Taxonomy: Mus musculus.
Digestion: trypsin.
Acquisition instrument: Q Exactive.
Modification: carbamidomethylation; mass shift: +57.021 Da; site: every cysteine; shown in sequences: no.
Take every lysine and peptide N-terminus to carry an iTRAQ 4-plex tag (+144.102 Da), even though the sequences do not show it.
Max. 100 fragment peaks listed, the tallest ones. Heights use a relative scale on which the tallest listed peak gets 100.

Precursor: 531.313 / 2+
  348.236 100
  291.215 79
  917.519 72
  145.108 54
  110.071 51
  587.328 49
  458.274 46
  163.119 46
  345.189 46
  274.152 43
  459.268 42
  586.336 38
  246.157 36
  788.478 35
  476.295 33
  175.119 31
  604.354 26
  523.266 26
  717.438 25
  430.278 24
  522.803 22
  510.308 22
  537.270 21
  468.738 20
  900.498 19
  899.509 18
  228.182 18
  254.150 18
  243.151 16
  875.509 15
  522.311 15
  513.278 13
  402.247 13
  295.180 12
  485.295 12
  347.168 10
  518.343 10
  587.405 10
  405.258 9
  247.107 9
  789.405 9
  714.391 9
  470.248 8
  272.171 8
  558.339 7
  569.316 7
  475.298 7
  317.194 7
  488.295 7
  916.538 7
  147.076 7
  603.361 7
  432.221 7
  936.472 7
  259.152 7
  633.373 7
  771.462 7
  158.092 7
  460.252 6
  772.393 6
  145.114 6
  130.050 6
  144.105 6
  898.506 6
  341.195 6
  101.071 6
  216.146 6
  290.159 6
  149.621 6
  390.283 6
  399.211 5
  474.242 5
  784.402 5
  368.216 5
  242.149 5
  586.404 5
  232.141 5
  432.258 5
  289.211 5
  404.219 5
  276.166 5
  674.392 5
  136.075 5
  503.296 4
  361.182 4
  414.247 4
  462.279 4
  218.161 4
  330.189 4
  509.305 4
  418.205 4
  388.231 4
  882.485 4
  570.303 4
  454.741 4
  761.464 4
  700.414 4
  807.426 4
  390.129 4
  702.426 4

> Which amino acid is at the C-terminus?
Lysine (K).

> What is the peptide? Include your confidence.
* EALQQGK	almost certain, 99%

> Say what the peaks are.
291.215 y_1 +K, 348.236 y_2 +G, 476.295 y_3 +Q, 604.354 y_4 +Q, 717.438 y_5 +L, 788.478 y_6 +A, 274.152 b_1 +E, 345.189 b_2 +A, 458.274 b_3 +L, 586.336 b_4 +Q, 714.391 b_5 +Q, 459.268 y_3-NH3, 587.328 y_4-NH3, 700.414 y_5-NH3, 246.157 a_1, 317.194 a_2, 430.278 a_3, 558.339 a_4, 522.311 precursor-H2O++, 522.803 precursor-NH3++, 242.149 internal LQ, 101.071 Imm-Q, 145.108 cleaved tag

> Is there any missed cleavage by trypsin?
The peptide contains none.

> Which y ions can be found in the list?
y1, y2, y3, y4, y5 and y6.

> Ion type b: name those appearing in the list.
b1, b2, b3, b4 and b5.

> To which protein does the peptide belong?
Pre-B-cell leukemia transcription factor-interacting protein 1 (Pbxip1, Q3TVI8), residues 315 to 321.